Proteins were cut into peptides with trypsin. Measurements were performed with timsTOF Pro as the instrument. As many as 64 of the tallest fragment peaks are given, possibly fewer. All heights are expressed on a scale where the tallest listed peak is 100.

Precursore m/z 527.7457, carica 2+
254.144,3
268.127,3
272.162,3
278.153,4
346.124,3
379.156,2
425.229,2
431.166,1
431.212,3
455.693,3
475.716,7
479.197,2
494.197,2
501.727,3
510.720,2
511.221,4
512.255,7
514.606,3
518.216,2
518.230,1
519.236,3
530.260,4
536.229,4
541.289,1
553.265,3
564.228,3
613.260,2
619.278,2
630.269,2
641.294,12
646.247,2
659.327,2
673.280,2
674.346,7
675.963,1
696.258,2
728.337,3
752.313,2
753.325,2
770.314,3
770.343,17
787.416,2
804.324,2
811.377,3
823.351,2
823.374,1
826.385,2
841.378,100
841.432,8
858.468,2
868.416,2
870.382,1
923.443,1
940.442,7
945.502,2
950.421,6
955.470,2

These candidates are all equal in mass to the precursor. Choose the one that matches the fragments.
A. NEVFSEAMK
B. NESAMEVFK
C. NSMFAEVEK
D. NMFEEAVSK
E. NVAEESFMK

E, sequence NVAEESFMK.

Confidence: very strong
Fragment ions: 841.378 is y7; 770.343 is y6; 641.294 is y5; 940.442 is y8; 512.255 is y4; 278.153 is y2; 519.236 is prec-NH3^2; 346.124 is internal EES; 268.127 is b3-NH3; 425.229 is y3; 753.325 is y6-NH3; 630.269 is b6; 823.374 is y7-H2O